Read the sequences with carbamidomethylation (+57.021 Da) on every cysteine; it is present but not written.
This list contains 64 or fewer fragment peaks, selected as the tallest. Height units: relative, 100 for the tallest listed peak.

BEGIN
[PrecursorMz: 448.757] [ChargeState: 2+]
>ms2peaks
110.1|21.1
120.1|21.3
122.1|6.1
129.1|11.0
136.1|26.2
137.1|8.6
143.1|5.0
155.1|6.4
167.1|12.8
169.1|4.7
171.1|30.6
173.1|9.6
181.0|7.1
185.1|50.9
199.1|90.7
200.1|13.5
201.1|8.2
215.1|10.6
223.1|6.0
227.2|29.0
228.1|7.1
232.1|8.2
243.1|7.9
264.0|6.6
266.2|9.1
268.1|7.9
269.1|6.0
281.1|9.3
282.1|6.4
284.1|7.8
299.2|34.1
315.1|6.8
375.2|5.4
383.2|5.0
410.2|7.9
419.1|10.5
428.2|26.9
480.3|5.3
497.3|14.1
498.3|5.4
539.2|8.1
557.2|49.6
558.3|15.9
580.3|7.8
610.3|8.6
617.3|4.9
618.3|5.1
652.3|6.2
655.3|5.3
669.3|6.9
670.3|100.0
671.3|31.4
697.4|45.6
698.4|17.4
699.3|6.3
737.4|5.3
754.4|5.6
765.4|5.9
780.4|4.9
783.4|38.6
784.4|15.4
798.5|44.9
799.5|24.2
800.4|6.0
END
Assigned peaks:
185.1 y1 +R[+10.0083]
299.2 y2 +N
428.2 y3 +E
557.2 y4 +E
670.3 y5 +I
783.4 y6 +L
227.2 b2 +IL
167.1 y1-18
281.1 y2-18
410.2 y3-18
539.2 y4-18
652.3 y5-18
765.4 y6-18
580.3 b5-18
199.1 a2
558.3 y4 iso1
671.3 y5 iso1
784.4 y6 iso1
Peptide call: ILIEENR[+10.0083] 99%
Calculated mass: 895.5003 Da; Bond coverage: 6 of 6; Species: Homo sapiens; Neutral mass: 895.499 Da; Residues the ladder does not order: none

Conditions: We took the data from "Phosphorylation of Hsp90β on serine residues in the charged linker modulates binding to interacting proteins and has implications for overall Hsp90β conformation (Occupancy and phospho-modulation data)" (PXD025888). Organism: Homo sapiens. MS instrument: Orbitrap Fusion. Fragment tolerance: 0.5 m/z.